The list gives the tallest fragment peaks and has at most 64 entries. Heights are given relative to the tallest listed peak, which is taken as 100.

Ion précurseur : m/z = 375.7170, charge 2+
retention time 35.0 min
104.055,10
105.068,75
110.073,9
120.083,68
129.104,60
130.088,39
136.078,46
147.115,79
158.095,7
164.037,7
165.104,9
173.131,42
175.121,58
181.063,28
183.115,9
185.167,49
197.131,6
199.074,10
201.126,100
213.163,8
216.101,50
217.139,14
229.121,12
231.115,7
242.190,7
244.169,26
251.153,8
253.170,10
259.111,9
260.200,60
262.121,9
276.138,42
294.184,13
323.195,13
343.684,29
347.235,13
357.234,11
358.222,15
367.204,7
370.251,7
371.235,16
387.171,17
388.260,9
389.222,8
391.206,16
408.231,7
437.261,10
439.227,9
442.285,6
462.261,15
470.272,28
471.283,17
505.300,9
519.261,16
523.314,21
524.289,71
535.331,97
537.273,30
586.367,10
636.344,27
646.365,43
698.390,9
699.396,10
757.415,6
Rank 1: KM(ox)SGALK (confidence 0.70)
Matched peaks:
104.055,10 <Imm-M>
105.068,75 <unknown>
110.073,9 <unknown>
120.083,68 <unknown>
129.104,60 <unknown>
130.088,39 <y1-NH3+>
136.078,46 <unknown>
147.115,79 <y1+>
158.095,7 <unknown>
164.037,7 <unknown>
165.104,9 <unknown>
173.131,42 <unknown>
175.121,58 <unknown>
181.063,28 <unknown>
183.115,9 <unknown>
185.167,49 <unknown>
197.131,6 <unknown>
199.074,10 <unknown>
201.126,100 <unknown>
213.163,8 <unknown>
216.101,50 <unknown>
217.139,14 <unknown>
229.121,12 <unknown>
231.115,7 <unknown>
242.190,7 <unknown>
244.169,26 <unknown>
251.153,8 <unknown>
253.170,10 <unknown>
259.111,9 <b2-NH3+>
260.200,60 <y2+>
262.121,9 <unknown>
276.138,42 <b2+>
294.184,13 <unknown>
323.195,13 <unknown>
343.684,29 <unknown>
347.235,13 <unknown>
357.234,11 <unknown>
358.222,15 <unknown>
367.204,7 <p-NH3++>
370.251,7 <unknown>
371.235,16 <y4-NH3+>
387.171,17 <unknown>
388.260,9 <y4+>
389.222,8 <unknown>
391.206,16 <unknown>
408.231,7 <unknown>
437.261,10 <unknown>
439.227,9 <unknown>
442.285,6 <unknown>
462.261,15 <unknown>
470.272,28 <unknown>
471.283,17 <unknown>
505.300,9 <unknown>
519.261,16 <unknown>
523.314,21 <unknown>
524.289,71 <unknown>
535.331,97 <unknown>
537.273,30 <unknown>
586.367,10 <unknown>
636.344,27 <unknown>
646.365,43 <unknown>
698.390,9 <unknown>
699.396,10 <unknown>
757.415,6 <unknown>

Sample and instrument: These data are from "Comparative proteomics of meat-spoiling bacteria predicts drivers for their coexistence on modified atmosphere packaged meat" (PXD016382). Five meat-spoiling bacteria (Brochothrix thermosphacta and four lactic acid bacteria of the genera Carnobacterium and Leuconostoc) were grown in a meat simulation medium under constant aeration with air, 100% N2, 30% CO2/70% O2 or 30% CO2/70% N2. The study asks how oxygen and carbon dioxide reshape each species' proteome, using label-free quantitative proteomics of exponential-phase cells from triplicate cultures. Recorded for this sample: material: bacterial cells; medium: meat simulation medium; time: exponential growth phase. Digested with trypsin. Measured on Q Exactive HF-X (HCD).